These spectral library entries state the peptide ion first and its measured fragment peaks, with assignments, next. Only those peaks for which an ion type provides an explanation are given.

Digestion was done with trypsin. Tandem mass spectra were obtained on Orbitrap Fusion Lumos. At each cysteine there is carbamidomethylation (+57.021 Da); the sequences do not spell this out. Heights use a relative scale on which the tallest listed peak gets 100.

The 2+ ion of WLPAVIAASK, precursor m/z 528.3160
<peaks>
756.460 | 100 y_8
272.175 | 48 a_2
588.371 | 14 y_6
659.407 | 13 y_7
268.165 | 11 internal-PAV
489.302 | 10 y_5
169.097 | 9 internal-PA
452.286 | 8 internal-PAVIA
159.091 | 8 immonium W
376.219 | 8 y_4
523.323 | 7 internal-PAVIAA
300.170 | 6 b_2
141.102 | 6 internal-PA-28
381.249 | 5 internal-LPAV
305.181 | 4 y_3
234.145 | 3 y_2
129.102 | 2 y_1-18
738.454 | 2 y_8-18
147.112 | 2 y_1
869.544 | 2 y_9
355.236 | 1 internal-AVIA
</peaks>
Conf.: 99%

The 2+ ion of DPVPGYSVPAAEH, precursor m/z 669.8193
<peaks>
524.245 | 100 y_5
1027.483 | 90 y_10
213.087 | 42 b_2
185.092 | 21 a_2
312.155 | 21 b_3
156.076 | 19 y_1
930.430 | 18 y_9
369.176 | 17 internal-PAAE
710.343 | 14 y_7
504.243 | 14 internal-PGYSV
318.144 | 11 internal-PGY
155.081 | 11 internal-PG
405.174 | 8 internal-PGYS
873.405 | 8 y_8
294.144 | 7 b_3-18
623.311 | 7 y_6
110.070 | 7 immonium H
136.075 | 7 immonium Y
506.232 | 6 y_5-18
356.154 | 6 y_3
285.118 | 6 y_2
267.108 | 6 y_2-18
1009.463 | 6 y_10-18
284.161 | 5 a_3
240.133 | 4 internal-PAA
169.096 | 3 internal-PA
169.133 | 3 internal-PV-28
127.086 | 3 internal-PG-28
197.129 | 2 internal-PV
102.054 | 1 immonium E
</peaks>
Conf.: 99%

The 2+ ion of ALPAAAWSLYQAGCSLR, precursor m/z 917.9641
<peaks>
1154.559 | 100 y_10
1340.637 | 79 y_11
954.442 | 59 y_8
240.134 | 58 internal-PAA
311.171 | 53 internal-PAAA
1411.673 | 45 y_12
1067.528 | 28 y_9
169.097 | 28 internal-PA
791.382 | 26 y_7
663.324 | 22 y_6
1482.709 | 21 y_13
592.285 | 17 y_5
288.203 | 17 y_2
141.102 | 13 internal-PA-28
175.119 | 11 y_1
1553.742 | 11 y_14
157.133 | 9 a_2
353.215 | 9 b_4
497.252 | 7 internal-PAAAW
495.289 | 7 b_6
1650.783 | 7 y_15
424.253 | 7 b_5
282.181 | 7 b_3
159.091 | 7 immonium W
774.359 | 5 y_7-17
375.235 | 5 y_3
396.261 | 5 a_5
211.143 | 4 internal-LP
467.296 | 4 a_6
185.128 | 4 b_2
584.280 | 4 internal-PAAAWS
535.267 | 3 y_4
1137.531 | 3 y_10-17
1136.551 | 3 y_10-18
329.159 | 3 internal-AAW
183.148 | 3 internal-LP-28
681.363 | 2 b_7
258.124 | 2 internal-AW
292.129 | 2 internal-YQ
937.410 | 2 y_8-17
768.408 | 2 b_8
773.360 | 2 y_7-18
1050.510 | 2 y_9-17
136.075 | 2 immonium Y
363.165 | 2 internal-YQA
158.093 | 2 y_1-17
214.117 | 1 internal-AAA
</peaks>
Conf.: 99%

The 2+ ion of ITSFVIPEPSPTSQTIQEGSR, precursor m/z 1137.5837
<peaks>
1613.772 | 100 y_15
1387.677 | 55 y_13
1203.592 | 25 y_11
435.223 | 25 internal-TSFV
548.307 | 14 b_5
336.155 | 14 internal-TSF
318.144 | 11 internal-TSF-18
334.176 | 10 internal-SFV
431.228 | 10 b_4-18
530.296 | 10 b_5-18
1726.860 | 9 y_16
1595.756 | 9 y_15-18
520.312 | 8 a_5
284.160 | 8 b_3-18
235.107 | 7 internal-SF
449.238 | 7 b_4
227.102 | 6 internal-PE
1005.493 | 6 y_9
319.175 | 6 y_3
215.138 | 5 b_2
421.244 | 5 a_4
790.403 | 5 y_7
576.272 | 5 y_5
447.260 | 4 internal-SFVI
199.107 | 4 internal-PT
247.143 | 4 internal-FV
120.081 | 4 immonium F
1290.619 | 4 y_12
1369.667 | 3 y_13-18
1185.580 | 3 y_11-18
207.112 | 3 internal-SF-28
1516.721 | 3 y_14
689.356 | 3 y_6
918.463 | 3 y_8
213.159 | 3 internal-VI
219.149 | 3 internal-FV-28
360.228 | 3 internal-FVI
316.166 | 2 internal-SFV-18
448.210 | 2 y_4
175.119 | 2 y_1
302.171 | 2 b_3
340.186 | 2 internal-IPE
197.128 | 2 b_2-18
185.165 | 2 internal-VI-28
185.091 | 2 internal-PS
187.143 | 1 a_2
1106.544 | 1 y_10
559.247 | 1 y_5-17
643.381 | 1 b_6-18
645.822 | 1 y_12^2+
157.096 | 1 internal-PS-28
</peaks>
Conf.: 99%